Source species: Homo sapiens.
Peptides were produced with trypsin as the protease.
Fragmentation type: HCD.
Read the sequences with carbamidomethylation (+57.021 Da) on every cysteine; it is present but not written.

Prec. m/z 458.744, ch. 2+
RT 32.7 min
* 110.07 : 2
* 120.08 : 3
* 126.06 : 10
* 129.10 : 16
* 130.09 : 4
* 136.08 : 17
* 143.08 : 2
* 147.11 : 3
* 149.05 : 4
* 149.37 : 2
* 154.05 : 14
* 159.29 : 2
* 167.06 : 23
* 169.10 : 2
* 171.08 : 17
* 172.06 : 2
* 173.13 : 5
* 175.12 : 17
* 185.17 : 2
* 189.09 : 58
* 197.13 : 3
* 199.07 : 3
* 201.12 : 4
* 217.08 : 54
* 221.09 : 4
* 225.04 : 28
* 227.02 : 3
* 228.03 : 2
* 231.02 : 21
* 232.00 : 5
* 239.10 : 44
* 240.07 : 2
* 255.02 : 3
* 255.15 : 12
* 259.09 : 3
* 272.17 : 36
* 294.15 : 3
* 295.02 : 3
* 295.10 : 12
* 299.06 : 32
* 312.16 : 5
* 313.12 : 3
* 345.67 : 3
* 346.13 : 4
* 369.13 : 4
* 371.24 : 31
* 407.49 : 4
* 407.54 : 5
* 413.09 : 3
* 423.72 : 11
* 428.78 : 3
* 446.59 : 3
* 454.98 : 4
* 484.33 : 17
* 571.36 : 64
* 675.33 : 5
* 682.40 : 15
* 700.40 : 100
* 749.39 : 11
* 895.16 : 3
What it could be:
- SEESIVPR (99%)
Calculated mass: 915.4662 Da; Matched intensity: 55%; Organism: Homo sapiens; Residues whose order the peaks leave open: S1-E2
Peak assignments: y1 (175.12) | y2 (272.17) | y3 (371.24) | y4 (484.33) | y5 (571.36) | y6 (700.40) | b2 (217.08) | b3 (346.13) | y2-NH3 (255.15) | y6-H2O (682.40) | b2-H2O (199.07) | a2 (189.09) | internal-SI-CO (173.13) | internal-VP (197.13) | internal-SI (201.12) | internal-EE (259.09)